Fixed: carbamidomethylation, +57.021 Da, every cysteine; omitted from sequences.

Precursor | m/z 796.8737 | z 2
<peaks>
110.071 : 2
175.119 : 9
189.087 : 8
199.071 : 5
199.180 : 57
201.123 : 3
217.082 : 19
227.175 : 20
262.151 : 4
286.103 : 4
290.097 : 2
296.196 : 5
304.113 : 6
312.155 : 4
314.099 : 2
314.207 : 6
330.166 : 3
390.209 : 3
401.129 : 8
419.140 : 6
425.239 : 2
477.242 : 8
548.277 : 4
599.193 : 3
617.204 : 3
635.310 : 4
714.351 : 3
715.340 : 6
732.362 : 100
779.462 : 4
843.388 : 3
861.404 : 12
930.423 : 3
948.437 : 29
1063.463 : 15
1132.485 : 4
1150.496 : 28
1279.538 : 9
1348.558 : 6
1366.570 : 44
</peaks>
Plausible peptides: {"LISESDSEPSASQSR": "near certain, 99%"}
Molecular formula: C63H105N19O29 | Calculated monoisotopic mass: 1591.7326 Da | Error: +0.2 ppm | Share of listed intensity explained: 95% | Cleavages seen: 13 of 14 | Stretches of unproven order: none
Identified fragments: 175.119 -> y_1, 189.087 -> internal-SE-CO, 199.071 -> internal-SE-H2O, 199.180 -> a_2, 201.123 -> internal-IS, 217.082 -> internal-SE, 227.175 -> b_2, 262.151 -> y_2, 286.103 -> internal-SES-H2O, 290.097 -> internal-SDS, 296.196 -> b_3-H2O, 304.113 -> internal-SES, 312.155 -> internal-ISE-H2O, 314.207 -> b_3, 330.166 -> internal-ISE, 390.209 -> y_3, 419.140 -> internal-SESD, 425.239 -> b_4-H2O, 477.242 -> y_4, 548.277 -> y_5, 635.310 -> y_6, 714.351 -> y_7-H2O, 715.340 -> y_7-NH3, 732.362 -> y_7, 861.404 -> y_8, 930.423 -> y_9-H2O, 948.437 -> y_9, 1063.463 -> y_10, 1132.485 -> y_11-H2O, 1150.496 -> y_11, 1279.538 -> y_12, 1348.558 -> y_13-H2O, 1366.570 -> y_13

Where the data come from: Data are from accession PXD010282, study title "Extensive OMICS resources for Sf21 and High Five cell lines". Species in the dataset: Spodoptera frugiperda and Trichoplusia ni. Recorded for this sample: strain: Sf21; material: cells; extract: tryptic peptides, high pH reversed-phase prefractionated; method: MaxQuant Andromeda peak list, HCD FTMS. Enzymatic digestion was performed using trypsin. Processing: isotope clusters collapsed and converted to charge 1; other peaks left as measured.